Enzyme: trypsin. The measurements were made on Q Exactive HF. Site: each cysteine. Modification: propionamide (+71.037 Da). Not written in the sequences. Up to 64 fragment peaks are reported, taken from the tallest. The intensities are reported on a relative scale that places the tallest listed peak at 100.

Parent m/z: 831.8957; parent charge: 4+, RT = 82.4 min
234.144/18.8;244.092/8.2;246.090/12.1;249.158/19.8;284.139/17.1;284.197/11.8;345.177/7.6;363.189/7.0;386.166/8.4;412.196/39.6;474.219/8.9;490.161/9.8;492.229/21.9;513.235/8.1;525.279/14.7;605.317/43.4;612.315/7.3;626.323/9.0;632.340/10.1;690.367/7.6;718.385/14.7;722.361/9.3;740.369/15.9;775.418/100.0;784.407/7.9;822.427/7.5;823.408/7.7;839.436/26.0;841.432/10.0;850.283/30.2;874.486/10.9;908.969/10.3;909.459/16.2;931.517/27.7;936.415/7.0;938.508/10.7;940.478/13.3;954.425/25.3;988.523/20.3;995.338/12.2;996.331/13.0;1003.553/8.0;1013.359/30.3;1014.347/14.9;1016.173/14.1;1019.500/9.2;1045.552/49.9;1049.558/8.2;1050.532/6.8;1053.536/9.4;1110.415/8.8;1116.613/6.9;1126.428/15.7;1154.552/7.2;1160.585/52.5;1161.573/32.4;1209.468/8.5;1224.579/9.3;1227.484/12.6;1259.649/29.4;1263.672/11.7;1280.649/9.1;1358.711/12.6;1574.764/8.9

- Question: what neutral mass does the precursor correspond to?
  3323.554 Da. Working: subtract the proton mass 1.00728 from the m/z, then multiply by 4.

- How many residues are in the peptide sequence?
  A total of 31 residues.

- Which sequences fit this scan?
  MNEDTGSDYITPWQLSQVVDGGGVGIIEESK, almost certain, 99%

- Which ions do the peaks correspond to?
  234.144 y2, 363.189 y3, 492.229 y4, 605.317 y5, 718.385 y6, 775.418 y7, 874.486 y8, 931.517 y9, 988.523 y10, 1045.552 y11, 1160.585 y12, 1259.649 y13, 1358.711 y14, 1049.558 y20++, 246.090 b2, 490.161 b4, 850.283 b8, 1013.359 b9, 1126.428 b10, 1227.484 b11, 345.177 y3-H2O, 474.219 y4-H2O, 995.338 b9-H2O, 996.331 b9-NH3, 1209.468 b11-H2O, 244.092 internal NE, 284.139 internal PW, 284.197 internal GII, 412.196 internal PWQ, 525.279 internal PWQL, 612.315 internal PWQLS, 740.369 internal PWQLSQ

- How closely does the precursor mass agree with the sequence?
  A theoretical m/z of 831.8949 puts the error at +1.0 ppm.

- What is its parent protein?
  Prostaglandin reductase 2 (PTGR2, Q32L99), residues 56 to 86; number of other genes with the same peptide: 1.